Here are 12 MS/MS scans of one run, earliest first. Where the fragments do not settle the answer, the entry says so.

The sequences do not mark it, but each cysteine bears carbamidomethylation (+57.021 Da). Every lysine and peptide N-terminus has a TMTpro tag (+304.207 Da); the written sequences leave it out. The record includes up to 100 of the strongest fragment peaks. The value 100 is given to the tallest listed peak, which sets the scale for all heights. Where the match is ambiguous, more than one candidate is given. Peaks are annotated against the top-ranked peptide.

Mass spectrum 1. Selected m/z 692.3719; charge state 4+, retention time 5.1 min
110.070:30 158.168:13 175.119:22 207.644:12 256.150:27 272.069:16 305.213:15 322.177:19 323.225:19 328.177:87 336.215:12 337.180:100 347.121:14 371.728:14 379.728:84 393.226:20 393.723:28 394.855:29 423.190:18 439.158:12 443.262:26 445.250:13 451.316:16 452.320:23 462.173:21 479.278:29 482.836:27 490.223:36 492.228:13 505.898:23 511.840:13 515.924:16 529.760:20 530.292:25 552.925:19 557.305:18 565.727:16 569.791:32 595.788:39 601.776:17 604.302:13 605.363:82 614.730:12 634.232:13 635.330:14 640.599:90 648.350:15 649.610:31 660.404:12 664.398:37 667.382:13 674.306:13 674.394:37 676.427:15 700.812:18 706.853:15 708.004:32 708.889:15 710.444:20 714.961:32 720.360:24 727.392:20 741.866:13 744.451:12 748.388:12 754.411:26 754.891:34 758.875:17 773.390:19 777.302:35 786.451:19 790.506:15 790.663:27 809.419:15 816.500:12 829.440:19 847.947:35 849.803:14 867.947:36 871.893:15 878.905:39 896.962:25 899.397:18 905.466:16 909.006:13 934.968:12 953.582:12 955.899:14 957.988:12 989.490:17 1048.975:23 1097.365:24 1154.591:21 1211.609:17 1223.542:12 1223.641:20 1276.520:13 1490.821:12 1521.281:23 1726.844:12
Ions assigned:
- Imm-H, 110.070
- y1, 175.119
- b2-H2O 2+, 256.150
- whole tag, 305.213
- b4-H2O 2+, 328.177
- b4 2+, 337.180
- b5 2+, 393.723
- b6 2+, 443.262
- y4, 490.223
- b5, 786.451
- y12 2+, 847.947
- y13-NH3 2+, 896.962
- y13 2+, 905.466
Interpretation: HSSGIVADLSEQSLKDGEER isolated at M+1 (confidence 0.25)

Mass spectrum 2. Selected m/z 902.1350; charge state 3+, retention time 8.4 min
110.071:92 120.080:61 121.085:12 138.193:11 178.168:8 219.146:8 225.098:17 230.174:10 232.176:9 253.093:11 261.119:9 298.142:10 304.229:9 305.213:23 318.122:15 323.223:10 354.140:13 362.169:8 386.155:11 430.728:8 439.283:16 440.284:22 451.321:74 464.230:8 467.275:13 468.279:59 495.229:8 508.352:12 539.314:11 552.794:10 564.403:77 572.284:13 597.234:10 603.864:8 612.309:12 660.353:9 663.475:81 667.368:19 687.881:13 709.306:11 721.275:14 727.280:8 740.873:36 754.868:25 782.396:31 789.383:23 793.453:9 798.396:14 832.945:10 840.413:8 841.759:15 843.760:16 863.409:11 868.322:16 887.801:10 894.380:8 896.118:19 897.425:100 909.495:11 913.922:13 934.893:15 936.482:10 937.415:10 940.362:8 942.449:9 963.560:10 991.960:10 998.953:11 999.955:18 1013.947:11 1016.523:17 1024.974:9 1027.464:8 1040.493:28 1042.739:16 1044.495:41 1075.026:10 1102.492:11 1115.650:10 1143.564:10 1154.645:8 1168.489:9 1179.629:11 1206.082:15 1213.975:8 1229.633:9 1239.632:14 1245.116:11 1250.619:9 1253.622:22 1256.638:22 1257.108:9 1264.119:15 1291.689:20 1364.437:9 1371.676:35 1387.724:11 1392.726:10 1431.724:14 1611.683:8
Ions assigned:
- Imm-H, 110.071
- Imm-F, 120.080
- Imm-F iso1, 121.085
- int. HS, 225.098
- int. DH, 253.093
- whole tag, 305.213
- int. HSE, 354.140
- int. DFV, 362.169
- a1, 440.284
- y1, 451.321
- b1, 468.279
- b2, 539.314
- y2, 564.403
- y3, 663.475
- b3, 667.368
- b10 2+, 754.868
- b4, 782.396
- b11-H2O 2+, 789.383
- b11 2+, 798.396
- parent-NH3 3+, 896.118
- b5, 897.425
- b6-NH3, 1027.464
- b6, 1044.495
- b7, 1143.564
- b8-NH3, 1239.632
- b8, 1256.638
- b9, 1371.676
Interpretation: YAQDDFVLDHSECRVLK isolated at M+1 (confidence 0.90)
Molecular formula: C107[13C]14H189N27[15N]4O36S
Cleavages seen: 14 of 16

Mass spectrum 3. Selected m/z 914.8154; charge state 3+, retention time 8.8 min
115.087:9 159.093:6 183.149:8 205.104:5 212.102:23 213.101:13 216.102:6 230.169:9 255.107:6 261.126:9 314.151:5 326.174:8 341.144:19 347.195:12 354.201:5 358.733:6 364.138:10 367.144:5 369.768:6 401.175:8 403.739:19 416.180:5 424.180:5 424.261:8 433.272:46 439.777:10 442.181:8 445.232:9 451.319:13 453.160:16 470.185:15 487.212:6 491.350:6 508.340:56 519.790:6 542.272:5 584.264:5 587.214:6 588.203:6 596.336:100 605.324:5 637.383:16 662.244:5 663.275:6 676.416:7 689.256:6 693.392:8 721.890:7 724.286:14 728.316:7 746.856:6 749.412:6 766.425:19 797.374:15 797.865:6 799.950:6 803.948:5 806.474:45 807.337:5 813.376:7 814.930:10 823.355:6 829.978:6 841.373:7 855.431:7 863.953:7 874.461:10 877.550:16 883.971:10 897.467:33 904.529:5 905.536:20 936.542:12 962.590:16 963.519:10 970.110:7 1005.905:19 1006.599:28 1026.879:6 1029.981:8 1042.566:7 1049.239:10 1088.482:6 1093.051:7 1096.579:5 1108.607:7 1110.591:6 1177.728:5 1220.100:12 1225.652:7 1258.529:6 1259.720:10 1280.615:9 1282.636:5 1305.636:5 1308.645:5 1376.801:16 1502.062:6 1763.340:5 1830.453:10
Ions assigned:
- b1, 433.272
- y1, 451.319
- y2, 508.340
- b2, 596.336
- y3, 637.383
- b3, 693.392
- y4, 766.425
- b4, 806.474
- a5, 877.550
- y5, 897.467
- b5, 905.536
Interpretation: QYPLVTPN[Deamidated]EERNVMEEGK (confidence 0.50); alternatively QYPLVTPNEERN[Deamidated]VMEEGK (confidence 0.30); alternatively QYPLVTPNEERNVMEEGK isolated at M+1 (confidence 0.10)
The 1 Da shift has two readings: isotope or deamidation.

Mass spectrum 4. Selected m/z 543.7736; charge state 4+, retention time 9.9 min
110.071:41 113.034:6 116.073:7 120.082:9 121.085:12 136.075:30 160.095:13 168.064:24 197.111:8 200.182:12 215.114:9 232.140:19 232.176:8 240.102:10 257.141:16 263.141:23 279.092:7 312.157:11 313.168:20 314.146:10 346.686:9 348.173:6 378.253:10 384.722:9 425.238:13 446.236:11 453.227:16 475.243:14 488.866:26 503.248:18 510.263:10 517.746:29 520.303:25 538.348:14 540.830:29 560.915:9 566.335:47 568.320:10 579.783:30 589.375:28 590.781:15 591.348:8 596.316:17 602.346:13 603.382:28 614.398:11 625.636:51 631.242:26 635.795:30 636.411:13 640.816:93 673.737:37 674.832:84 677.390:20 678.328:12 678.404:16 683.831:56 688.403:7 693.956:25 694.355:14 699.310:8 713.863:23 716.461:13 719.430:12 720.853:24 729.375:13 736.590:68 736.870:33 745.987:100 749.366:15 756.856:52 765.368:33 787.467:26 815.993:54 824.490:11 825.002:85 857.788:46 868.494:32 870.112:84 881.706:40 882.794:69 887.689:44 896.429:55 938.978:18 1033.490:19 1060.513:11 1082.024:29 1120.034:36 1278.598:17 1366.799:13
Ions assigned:
- Imm-H, 110.071
- Imm-F, 120.082
- Imm-Y, 136.075
- y2-NH3, 215.114
- y2, 232.140
- y6-NH3 2+, 313.168
- y4, 446.236
- b7 2+, 590.781
- b9-H2O 2+, 674.832
- b3, 678.328
- b9 2+, 683.831
- b4, 749.366
- b10 2+, 765.368
- b5, 896.429
- b6, 1033.490
Interpretation: EEDAFHFVSYVPVN[Deamidated]GR isolated at M+1 (confidence 0.90)
Molecular formula: C93[13C]7H144N22[15N]2O30
Cleavages seen: 9 of 15

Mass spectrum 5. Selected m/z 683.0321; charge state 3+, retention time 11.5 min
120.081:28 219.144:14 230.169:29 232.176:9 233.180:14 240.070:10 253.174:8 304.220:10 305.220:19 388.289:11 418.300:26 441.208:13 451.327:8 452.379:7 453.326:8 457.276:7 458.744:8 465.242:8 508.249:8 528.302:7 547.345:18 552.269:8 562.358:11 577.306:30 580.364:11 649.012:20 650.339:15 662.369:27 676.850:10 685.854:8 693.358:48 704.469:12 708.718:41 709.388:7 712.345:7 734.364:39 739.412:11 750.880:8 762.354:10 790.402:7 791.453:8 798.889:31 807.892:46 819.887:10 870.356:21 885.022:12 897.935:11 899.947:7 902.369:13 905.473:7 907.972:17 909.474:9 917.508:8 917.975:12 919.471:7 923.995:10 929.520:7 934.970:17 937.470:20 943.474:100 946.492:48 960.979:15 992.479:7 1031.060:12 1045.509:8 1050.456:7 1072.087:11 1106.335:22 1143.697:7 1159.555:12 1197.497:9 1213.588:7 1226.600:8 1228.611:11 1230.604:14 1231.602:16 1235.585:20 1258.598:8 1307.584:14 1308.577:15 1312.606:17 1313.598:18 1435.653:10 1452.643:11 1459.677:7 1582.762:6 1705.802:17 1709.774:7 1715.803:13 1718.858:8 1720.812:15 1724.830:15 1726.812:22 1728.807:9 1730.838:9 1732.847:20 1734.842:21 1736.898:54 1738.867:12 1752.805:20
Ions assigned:
- b1, 418.300
- b2, 547.345
- y2-H2O, 562.358
- y2, 580.364
- b3, 662.369
- y10 2+, 750.880
- y7, 1159.555
Interpretation: LEDLLQDAQDEK with a sodium ion in place of a proton (+21.982 Da) (unlocalised) (confidence 0.40)

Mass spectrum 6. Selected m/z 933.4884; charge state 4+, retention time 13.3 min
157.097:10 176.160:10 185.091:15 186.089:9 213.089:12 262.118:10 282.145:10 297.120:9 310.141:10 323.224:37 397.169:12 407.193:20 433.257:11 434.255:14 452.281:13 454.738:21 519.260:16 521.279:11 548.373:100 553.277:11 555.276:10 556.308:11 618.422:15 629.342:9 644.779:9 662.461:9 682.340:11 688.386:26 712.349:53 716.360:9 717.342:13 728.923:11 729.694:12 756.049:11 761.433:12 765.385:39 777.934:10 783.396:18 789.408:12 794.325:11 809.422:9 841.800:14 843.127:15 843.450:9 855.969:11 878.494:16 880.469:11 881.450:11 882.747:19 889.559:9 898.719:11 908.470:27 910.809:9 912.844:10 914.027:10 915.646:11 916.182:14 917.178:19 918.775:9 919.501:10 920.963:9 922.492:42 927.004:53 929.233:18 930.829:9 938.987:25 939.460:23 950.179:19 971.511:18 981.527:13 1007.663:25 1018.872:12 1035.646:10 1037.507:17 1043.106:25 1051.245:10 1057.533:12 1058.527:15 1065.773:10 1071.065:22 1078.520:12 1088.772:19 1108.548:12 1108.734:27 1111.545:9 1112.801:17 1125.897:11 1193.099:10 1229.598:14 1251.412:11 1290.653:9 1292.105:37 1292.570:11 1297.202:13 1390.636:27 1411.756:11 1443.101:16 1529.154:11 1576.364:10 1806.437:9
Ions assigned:
- int. PPD, 310.141
- int. PPPD, 407.193
- b1, 434.255
- y2, 548.373
- b3, 712.349
- b10-H2O 2+, 716.360
- y13 2+, 878.494
- a5, 880.469
- b5, 908.470
- y14 2+, 927.004
- b14 2+, 939.460
- y6, 1035.646
- b6, 1037.507
- b7, 1108.548
- y23 2+, 1411.756
Interpretation: EYDPVEARQGQ[Deamidated]DAIPPPDPGEQIFNLPK isolated at M+1 (confidence 0.35); alternatively EYDPVEARQ[Deamidated]GQDAIPPPDPGEQIFNLPK isolated at M+1 (confidence 0.30); alternatively EYDPVEARQGQDAIPPPDPGEQIFNLPK isolated at M+2 (confidence 0.15)
The 1 Da shift has two readings: isotope or deamidation.

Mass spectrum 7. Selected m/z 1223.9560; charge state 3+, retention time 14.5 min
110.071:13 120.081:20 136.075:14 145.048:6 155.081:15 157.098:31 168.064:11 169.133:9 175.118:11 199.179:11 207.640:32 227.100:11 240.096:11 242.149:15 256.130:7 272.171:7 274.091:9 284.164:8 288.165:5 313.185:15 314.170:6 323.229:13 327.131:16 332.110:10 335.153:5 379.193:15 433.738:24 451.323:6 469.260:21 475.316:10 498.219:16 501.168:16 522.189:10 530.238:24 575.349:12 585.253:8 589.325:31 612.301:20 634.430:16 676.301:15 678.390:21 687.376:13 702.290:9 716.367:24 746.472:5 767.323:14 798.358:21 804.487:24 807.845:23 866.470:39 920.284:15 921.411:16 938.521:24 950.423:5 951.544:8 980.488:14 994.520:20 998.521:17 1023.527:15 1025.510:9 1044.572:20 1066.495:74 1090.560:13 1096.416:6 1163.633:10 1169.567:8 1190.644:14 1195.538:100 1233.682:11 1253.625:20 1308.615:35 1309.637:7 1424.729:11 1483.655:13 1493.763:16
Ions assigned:
- Imm-Y, 136.075
- y1, 175.118
- int. AGL, 242.149
- int. ASP, 256.130
- int. AGLA, 313.185
- int. ALE, 314.170
- int. EN[Deamidated]S, 332.110
- y2, 335.153
- y3, 498.219
- b3, 575.349
- b5, 866.470
- b7, 994.520
- y18-NH3 2+, 1023.527
- y9, 1066.495
- y10, 1195.538
- y11, 1308.615
Interpretation: QAAYQAGLASPEN[Deamidated]SEQLIIALEPEAASIYCR isolated at M+1 (confidence 0.50); alternatively QAAYQAGLASPENSEQLIIALEPEAASIYCR isolated at M+2 (confidence 0.30); alternatively QAAYQAGLASPENSEQ[Deamidated]LIIALEPEAASIYCR isolated at M+1 (confidence 0.10)
The 1 Da shift has two readings: isotope or deamidation.

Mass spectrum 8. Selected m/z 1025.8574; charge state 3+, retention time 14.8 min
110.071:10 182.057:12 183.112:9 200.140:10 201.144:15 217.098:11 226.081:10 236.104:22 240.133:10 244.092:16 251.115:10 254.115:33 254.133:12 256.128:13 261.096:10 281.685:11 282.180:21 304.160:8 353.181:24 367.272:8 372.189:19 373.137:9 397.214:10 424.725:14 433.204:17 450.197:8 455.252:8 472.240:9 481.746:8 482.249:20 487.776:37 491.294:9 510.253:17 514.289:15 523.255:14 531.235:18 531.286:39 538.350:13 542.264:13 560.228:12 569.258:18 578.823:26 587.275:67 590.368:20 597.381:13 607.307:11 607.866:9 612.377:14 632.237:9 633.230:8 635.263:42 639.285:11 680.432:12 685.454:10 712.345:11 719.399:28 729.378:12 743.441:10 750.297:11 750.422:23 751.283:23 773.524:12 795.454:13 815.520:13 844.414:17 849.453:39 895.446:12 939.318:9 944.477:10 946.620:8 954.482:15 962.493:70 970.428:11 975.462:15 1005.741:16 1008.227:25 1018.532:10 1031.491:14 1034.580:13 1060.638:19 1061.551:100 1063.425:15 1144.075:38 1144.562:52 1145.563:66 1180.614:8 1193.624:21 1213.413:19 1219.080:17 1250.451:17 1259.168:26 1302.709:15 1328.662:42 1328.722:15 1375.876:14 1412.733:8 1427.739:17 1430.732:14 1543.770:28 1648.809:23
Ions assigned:
- int. ALP, 282.180
- y2, 304.160
- int. EEN, 373.137
- y3, 433.204
- int. PSSVT, 472.240
- b1, 491.294
- b2, 590.368
- y5, 635.263
- b3, 719.399
- y6, 750.297
- b5-H2O, 944.477
- b5, 962.493
- b6, 1061.551
- y10, 1144.562
- y10 iso1, 1145.563
- y12, 1328.662
- y13, 1427.739
Interpretation: WVEENVPSSVTDVALPALLDSDEER isolated at M+1 (confidence 0.99)
Molecular formula: C128[13C]7H213N31[15N]2O48
Cleavages seen: 12 of 24

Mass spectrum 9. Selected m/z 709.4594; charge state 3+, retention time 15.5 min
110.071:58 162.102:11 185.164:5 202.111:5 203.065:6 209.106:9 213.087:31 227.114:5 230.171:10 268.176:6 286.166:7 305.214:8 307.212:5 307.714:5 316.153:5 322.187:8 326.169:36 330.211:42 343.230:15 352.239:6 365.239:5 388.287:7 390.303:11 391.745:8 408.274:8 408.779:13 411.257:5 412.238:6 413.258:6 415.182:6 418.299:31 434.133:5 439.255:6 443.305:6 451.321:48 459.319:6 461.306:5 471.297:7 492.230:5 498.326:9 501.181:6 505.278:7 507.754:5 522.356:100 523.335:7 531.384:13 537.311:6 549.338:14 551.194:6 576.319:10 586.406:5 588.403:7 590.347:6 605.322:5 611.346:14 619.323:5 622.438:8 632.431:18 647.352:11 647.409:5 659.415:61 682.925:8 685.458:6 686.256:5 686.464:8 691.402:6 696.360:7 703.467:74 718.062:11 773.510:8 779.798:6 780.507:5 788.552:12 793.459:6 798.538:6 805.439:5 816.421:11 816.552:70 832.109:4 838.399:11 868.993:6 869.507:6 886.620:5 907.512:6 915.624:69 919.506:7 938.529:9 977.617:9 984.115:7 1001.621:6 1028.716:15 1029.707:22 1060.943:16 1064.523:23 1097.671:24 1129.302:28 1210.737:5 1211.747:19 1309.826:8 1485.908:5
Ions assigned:
- Imm-H, 110.071
- int. PD, 213.087
- whole tag, 305.214
- int. LHA, 322.187
- int. LPD, 326.169
- y3 2+, 330.211
- a1, 390.303
- b1, 418.299
- int. LPDL, 439.255
- y1, 451.321
- y2, 522.356
- b2, 531.384
- y7 2+, 549.338
- int. PDLLH, 576.319
- b3, 632.431
- int. PDLLHA, 647.352
- y3, 659.415
- b4-H2O, 685.458
- b4-H2O iso1, 686.464
- b4, 703.467
- b5-H2O, 798.538
- b5, 816.552
- b6, 915.624
- b7, 1028.716
- y7, 1097.671
- y8, 1210.737
- y8 iso1, 1211.747
- y9, 1309.826
Interpretation: LLTALVLPDLLHAK isolated at M+1 (confidence 0.99)
Molecular formula: C88[13C]14H175N19[15N]4O24
Cleavages seen: 10 of 13

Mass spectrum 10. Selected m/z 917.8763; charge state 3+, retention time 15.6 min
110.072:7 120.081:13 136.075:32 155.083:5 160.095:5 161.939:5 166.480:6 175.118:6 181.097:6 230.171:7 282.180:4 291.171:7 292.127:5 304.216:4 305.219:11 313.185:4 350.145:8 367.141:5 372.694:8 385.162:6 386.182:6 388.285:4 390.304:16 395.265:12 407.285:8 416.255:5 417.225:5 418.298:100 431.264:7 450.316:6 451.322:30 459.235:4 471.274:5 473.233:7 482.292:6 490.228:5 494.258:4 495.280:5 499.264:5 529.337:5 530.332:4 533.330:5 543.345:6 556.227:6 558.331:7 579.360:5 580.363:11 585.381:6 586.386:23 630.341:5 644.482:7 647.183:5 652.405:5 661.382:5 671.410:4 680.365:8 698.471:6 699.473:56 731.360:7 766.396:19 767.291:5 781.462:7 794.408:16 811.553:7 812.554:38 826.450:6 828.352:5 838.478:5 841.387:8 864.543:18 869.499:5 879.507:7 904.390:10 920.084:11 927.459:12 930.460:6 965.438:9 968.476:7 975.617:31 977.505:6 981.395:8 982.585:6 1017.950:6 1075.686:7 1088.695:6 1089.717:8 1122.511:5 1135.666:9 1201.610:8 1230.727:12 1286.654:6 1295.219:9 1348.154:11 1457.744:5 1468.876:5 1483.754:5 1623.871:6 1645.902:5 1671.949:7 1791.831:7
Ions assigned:
- Imm-H, 110.072
- Imm-F, 120.081
- Imm-Y, 136.075
- int. PAL, 282.180
- int. HTF, 386.182
- a1, 390.304
- int. PALL, 395.265
- b1, 418.298
- y1, 451.322
- int. HTFL, 499.264
- int. PALLY, 558.331
- y2, 580.363
- b3, 586.386
- int. PALLYI, 671.410
- b4, 699.473
- b5, 812.554
- y5, 869.499
- y13-H2O 2+, 879.507
- b6, 975.617
- y6, 982.585
- b7, 1088.695
- y8, 1230.727
- y12-NH3, 1645.902
Interpretation: IPALLYIPPTHTFLAFAEK isolated at M+1 (confidence 0.99)
Molecular formula: C122[13C]14H210N24[15N]4O31
Cleavages seen: 11 of 18

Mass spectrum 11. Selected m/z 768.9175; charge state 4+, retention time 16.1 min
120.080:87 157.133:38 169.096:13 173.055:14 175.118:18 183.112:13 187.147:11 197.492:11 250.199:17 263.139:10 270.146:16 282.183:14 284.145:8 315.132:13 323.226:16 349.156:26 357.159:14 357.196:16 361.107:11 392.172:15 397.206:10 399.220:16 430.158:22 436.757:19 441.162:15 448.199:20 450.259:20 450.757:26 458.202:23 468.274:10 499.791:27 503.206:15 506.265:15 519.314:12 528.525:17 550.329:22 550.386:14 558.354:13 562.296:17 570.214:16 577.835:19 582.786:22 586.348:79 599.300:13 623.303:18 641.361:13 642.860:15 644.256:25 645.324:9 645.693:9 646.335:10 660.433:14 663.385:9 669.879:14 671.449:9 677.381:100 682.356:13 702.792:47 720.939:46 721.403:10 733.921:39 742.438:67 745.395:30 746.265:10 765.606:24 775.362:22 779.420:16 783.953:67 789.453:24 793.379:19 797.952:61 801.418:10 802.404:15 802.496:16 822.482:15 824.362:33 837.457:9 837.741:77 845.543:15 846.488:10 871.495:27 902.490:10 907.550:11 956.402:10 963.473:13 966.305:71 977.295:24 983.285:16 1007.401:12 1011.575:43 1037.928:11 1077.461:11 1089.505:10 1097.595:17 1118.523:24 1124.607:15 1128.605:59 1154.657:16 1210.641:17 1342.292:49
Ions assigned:
- Imm-F, 120.080
- y1, 175.118
- int. TPA, 270.146
- y3, 392.172
- b5 2+, 450.259
- b5 2+ iso1, 450.757
- b6 2+, 499.791
- y5-NH3, 503.206
- b8 2+, 577.835
- b10 2+, 677.381
- b11 2+, 733.921
- b12-NH3 2+, 789.453
- b12 2+, 797.952
- y8, 801.418
- b13 2+, 871.495
- y11, 1118.523
- b8, 1154.657
Interpretation: VVVCHVVGQAIQFLVSETPALGAGCR isolated at M+1 (confidence 0.75)

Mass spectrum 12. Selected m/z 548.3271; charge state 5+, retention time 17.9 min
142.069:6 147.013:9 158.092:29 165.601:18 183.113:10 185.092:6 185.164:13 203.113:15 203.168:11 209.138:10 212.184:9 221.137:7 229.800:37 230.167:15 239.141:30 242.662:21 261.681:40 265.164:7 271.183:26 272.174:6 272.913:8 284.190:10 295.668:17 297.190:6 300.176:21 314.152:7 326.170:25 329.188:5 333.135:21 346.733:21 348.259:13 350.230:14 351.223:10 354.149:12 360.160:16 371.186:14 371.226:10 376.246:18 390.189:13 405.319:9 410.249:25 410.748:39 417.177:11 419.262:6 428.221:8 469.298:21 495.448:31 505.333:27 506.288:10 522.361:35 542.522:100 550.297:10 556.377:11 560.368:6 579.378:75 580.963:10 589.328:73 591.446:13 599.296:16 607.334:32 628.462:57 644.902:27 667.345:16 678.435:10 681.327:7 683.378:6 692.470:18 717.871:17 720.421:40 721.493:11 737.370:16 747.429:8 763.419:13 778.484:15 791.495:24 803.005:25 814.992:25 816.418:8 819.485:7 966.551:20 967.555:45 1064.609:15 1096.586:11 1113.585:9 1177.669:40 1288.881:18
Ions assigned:
- y2 2+, 261.681
- int. PID, 326.170
- y4 2+, 346.733
- int. IDM, 360.160
- b1, 419.262
- y2-NH3, 505.333
- b2, 506.288
- y2, 522.361
- y3, 579.378
- b3-H2O, 589.328
- b3, 607.334
- int. PLPIDM, 667.345
- y4, 692.470
- b4, 720.421
- a5, 791.495
- b5, 819.485
- b6, 966.551
- b6 iso1, 967.555
Interpretation: NSTIVFPLPIDMLQGIIGAK isolated at M+2 (confidence 0.90)
Molecular formula: C114[13C]14H213N25[15N]4O33S
Cleavages seen: 9 of 19

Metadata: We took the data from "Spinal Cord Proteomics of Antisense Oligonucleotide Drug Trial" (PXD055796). Material from Homo sapiens was analysed. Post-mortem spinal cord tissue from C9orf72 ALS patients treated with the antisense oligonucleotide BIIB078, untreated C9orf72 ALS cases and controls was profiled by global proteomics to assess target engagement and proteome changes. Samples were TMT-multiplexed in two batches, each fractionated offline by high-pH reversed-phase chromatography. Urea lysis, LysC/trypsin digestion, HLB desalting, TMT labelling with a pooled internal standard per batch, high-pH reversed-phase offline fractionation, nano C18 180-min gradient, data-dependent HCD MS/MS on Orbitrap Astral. The sample: run type: fraction series; material: spinal cord tissue; extract: high-pH reversed-phase peptide fraction; fraction: 62. The digestion used trypsin. Note that the data were acquired on Orbitrap Astral with HCD fragmentation.